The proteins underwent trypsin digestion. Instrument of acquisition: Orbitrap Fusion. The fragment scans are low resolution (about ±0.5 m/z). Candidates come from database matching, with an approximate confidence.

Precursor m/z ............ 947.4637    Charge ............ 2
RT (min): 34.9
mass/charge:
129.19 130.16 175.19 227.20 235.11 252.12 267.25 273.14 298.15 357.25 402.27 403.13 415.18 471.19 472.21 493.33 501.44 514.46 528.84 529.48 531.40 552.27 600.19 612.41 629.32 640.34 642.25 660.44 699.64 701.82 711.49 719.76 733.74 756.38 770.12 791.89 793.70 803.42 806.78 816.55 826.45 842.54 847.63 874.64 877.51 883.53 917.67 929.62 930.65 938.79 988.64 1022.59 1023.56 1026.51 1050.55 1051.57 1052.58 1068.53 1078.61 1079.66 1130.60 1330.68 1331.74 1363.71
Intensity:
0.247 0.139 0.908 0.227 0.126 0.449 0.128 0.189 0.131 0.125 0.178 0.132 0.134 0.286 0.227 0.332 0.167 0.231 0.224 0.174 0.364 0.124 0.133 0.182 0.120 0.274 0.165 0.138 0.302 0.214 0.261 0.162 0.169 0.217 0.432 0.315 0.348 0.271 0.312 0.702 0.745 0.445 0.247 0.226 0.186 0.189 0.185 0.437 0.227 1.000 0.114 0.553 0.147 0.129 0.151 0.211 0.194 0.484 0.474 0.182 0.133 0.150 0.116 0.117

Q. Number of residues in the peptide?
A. Length: 16 residues.

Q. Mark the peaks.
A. 175.19 (y1 +R) | 402.27 (y3 +AR) | 531.40 (y4 +E) | 816.55 (y7 +GLD) | 1068.53 (y9 +HD) | 770.12 (y13^2) | 227.20 (b2 +LL) | 493.33 (b4 +EH) | 640.34 (b5 +F) | 711.49 (b6 +A) | 826.45 (b7 +D) | 1078.61 (b9 +HD) | 1363.71 (b12 +GLD) | 629.32 (y5-17) | 1051.57 (y9-17) | 612.41 (a5) | 1050.55 (y9-18 or a9) | 938.79 (parent-18^2) | 1079.66 (b9 isotope)

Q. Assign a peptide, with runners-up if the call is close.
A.
- LLEHFADHDGLDEARR (very high, 99%)

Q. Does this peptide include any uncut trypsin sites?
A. Number missed: 1, directly after R15.

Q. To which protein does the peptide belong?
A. Swt1-like HEPN domain-containing protein (MSMEI_1212, I7FFP8), residues 121 to 136 (shared; other genes: 1).